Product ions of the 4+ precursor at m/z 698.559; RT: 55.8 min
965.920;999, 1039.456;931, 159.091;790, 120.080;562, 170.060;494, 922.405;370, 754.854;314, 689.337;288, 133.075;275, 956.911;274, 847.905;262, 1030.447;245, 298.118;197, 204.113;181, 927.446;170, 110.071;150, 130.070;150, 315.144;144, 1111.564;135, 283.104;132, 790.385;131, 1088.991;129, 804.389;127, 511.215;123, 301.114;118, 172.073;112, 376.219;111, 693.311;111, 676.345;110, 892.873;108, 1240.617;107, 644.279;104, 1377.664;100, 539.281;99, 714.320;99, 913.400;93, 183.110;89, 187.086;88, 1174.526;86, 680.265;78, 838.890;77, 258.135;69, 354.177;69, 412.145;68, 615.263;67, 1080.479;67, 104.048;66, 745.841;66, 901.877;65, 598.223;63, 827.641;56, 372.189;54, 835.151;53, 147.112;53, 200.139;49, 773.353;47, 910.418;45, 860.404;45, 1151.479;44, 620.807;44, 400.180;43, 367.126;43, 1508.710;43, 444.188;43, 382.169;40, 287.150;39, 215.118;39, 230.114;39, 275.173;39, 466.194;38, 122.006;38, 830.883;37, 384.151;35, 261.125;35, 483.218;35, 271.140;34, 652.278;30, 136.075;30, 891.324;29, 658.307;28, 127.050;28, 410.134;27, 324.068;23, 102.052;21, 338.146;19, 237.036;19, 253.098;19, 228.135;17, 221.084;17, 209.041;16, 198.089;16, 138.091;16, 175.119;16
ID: WQEGNVFSC[Methylthio]SVMHEALHNHYTQK - 99%
Calculated mass: 2790.2101 Da
Intensity explained: 75%
Bond coverage: 19 of 22
Source protein: Immunoglobulin heavy constant gamma 4 (IGHG4, P01861)
Observed mass: 2790.207 Da
Peak identities:
y1	147.112
y2	275.173
y2^2	138.091
y3	376.219
y4	539.281
y5	676.345
y6	790.385
y7	927.446
y9	1111.564
y10	1240.617
y10^2	620.807
y11	1377.664
y11^2	689.337
y12	1508.710
y12^2	754.854
y13^2	804.389
y14^2	847.905
y15^2	922.405
y16^2	965.920
y16^3	644.279
y17^2	1039.456
y17^3	693.311
y18^2	1088.991
y20^2	1174.526
b2	315.144
b3	444.188
b5	615.263
b6	714.320
y6-NH3	773.353
y7-NH3	910.418
y12-H2O^2	745.841
y14-H2O^2	838.890
y15-H2O^2	913.400
y16-H2O^2	956.911
y17-H2O^2	1030.447
y18-NH3^2	1080.479
b2-NH3	298.118
b5-NH3	598.223
a2	287.150
internal GN	172.073
internal SC[Methylthio]-CO	209.041
internal TQ	230.114
internal SC[Methylthio]	237.036
internal GNV	271.140
internal EGN-H2O	283.104
internal EGN	301.114
internal SC[Methylthio]S	324.068
internal HEA	338.146
internal EGNV	400.180
immonium H	110.071
immonium F	120.080
immonium Y	136.075
immonium W	159.091

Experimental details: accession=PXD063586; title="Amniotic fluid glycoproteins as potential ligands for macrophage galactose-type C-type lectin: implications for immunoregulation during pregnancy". This one is from Homo sapiens. Sample conditions: material: amniotic fluid. Proteins were cut into peptides with trypsin. Measurements were performed with Orbitrap Exploris 480 as the instrument.